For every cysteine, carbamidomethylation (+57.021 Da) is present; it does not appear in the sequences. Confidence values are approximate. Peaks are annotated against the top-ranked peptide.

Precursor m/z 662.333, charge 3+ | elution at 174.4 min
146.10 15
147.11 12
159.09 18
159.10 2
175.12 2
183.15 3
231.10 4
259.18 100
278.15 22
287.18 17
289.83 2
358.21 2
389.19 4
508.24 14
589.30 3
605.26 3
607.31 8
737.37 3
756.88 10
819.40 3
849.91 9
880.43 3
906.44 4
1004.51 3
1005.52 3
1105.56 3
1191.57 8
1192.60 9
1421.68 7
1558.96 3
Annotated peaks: 147.11 y1 +K, 278.15 y2 +M, 508.24 y4 +TE, 607.31 y5 +V, 880.43 y7 +SW, 756.88 y12(2+), 849.91 y14(2+) +AD, 287.18 b2 +(+26)-FL, 358.21 b3 +A, 1004.51 b8, 1105.56 b9 +T, 1192.60 b10 +S, 389.19 y3-H2O, 589.30 y5-H2O, 1191.57 y10-H2O, 146.10 a1, 259.18 a2, 231.10 TE internal, 159.09 W immonium
Top candidate: (+26)-FLADFRDLTSWVTEMK
Estimated confidence: 0.85
Close rivals: other - 0.15
Calculated monoisotopic mass: 1983.9764 Da
Matched intensity: 88%
Bonds covered: 10 of 15
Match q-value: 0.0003
Residues the ladder does not order: F1-L2, F5-L8, T13-E14

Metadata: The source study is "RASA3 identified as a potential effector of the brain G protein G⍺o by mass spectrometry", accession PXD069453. Species: Mus musculus. Conditions of this sample: material: whole brain lysate immunoprecipitate; treatment: control IgG IP; extract: gel plug in-gel tryptic digest. Cleavage enzyme: trypsin. Measured on Q Exactive Plus.